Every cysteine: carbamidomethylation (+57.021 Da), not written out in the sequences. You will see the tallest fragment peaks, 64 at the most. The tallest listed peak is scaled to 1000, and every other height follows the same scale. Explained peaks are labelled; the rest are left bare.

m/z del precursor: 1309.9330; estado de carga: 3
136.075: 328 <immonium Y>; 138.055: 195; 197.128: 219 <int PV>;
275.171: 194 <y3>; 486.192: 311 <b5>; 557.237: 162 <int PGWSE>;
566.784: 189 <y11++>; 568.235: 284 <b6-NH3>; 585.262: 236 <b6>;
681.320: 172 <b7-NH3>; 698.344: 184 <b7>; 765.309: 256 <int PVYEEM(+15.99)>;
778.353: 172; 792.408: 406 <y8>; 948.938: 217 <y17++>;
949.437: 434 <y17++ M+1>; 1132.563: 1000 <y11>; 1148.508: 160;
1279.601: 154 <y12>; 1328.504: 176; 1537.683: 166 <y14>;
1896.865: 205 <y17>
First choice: NENGAVIDAPSDADSYIGLEPVYEEM(+15.99)PGWSESTLGAK
Reliability: fairly confident, 90%
Next best: none
Modified residues: oxidation on M26
Chemical formula: C170H255N41O64S
Precursor mass error: +2.3 ppm
Cleavages seen: 9 of 36
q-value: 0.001
Observed mass: 3926.777 Da

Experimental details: Metaproteomic analysis of biological traces recovered from historical garments to identify proteins from humans, microbes and other organisms. Thirteen textile samples were analysed. Experimental condition: material: biological traces on historical clothing; extract: SDS-PAGE single band, trypsin digest. enzyme=trypsin. The mass spectrometer was Orbitrap Astral.